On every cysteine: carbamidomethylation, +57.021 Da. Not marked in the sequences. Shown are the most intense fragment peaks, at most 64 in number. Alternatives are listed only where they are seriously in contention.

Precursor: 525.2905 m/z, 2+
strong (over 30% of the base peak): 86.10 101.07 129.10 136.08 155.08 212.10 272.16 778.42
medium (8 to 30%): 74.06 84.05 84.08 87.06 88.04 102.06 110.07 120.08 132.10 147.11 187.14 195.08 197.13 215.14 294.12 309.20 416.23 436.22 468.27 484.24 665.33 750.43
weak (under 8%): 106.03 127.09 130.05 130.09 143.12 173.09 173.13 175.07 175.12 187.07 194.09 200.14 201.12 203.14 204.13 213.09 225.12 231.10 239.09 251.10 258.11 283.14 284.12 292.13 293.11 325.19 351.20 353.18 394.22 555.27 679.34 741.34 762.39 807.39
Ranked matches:
1) KGHAVGDIPGV, 0.45
Precursor neutral mass: 1048.566 Da
Explained peaks:
| m/z | ion |
|---|---|
| 84.08 | Imm-K-NH3 |
| 86.10 | Imm-L/I |
| 88.04 | Imm-D |
| 110.07 | Imm-H |
| 272.16 | y3+ |
| 394.22 | b4+ |
| 665.33 | b7+ |
| 750.43 | a8+ |
| 778.42 | b8+ |

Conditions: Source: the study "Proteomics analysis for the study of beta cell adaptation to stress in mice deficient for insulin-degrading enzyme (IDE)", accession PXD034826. The sample analysed here came from Mus musculus. Sample details: strain: NOD; material: pancreatic islets. The protease used was trypsin. The instrument was timsTOF. Fragment m/z values are singly charged equivalents where a charge could be assigned, and as recorded otherwise.